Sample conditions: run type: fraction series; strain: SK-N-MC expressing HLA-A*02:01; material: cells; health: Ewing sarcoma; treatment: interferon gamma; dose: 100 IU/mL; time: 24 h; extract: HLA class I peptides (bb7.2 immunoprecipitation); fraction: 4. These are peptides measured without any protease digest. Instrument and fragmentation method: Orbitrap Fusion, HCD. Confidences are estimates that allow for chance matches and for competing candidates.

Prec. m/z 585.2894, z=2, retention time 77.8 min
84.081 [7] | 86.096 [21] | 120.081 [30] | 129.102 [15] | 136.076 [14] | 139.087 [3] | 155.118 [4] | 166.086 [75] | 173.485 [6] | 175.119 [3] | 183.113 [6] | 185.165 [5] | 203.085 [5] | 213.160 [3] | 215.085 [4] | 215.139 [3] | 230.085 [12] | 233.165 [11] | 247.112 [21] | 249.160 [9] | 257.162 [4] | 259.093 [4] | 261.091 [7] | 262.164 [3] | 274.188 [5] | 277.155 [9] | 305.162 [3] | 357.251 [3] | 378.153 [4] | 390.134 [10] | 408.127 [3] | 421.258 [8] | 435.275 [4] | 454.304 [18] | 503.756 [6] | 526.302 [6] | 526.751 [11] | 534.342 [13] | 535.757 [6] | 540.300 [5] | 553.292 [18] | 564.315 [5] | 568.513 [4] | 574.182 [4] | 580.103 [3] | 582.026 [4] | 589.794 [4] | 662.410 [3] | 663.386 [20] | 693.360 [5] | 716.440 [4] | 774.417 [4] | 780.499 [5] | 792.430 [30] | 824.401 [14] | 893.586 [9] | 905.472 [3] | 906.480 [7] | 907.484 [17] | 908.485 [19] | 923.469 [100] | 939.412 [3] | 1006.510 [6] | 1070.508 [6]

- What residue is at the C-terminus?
  Valine, i.e. V.

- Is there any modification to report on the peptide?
  Yes. To be listed: oxidation on M2.

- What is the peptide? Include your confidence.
  VM(ox)MEEIFRV
Chance of being right: 99%

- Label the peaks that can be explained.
  86.096 L/I immonium
120.081 F immonium
183.113 b2-CH4SO
247.112 b2
257.162 y2-NH3
259.093 internal-EE
261.091 internal-ME
274.188 y2
378.153 b3
390.134 internal-MEE
408.127 internal-M(ox)ME
421.258 y3
503.756 y8-CH4SO²⁺
526.751 b8²⁺
534.342 y4
535.757 y8²⁺
553.292 precursor-CH4SO²⁺
663.386 y5
774.417 y6-H2O
792.430 y6
923.469 y7
1006.510 y8-CH4SO
1070.508 y8
Likely interfering peptide: YLIVQVPPKI (2+), giving b2 277.155, y3 357.251, y4 454.304, b6 716.440, y7 780.499, y8 893.586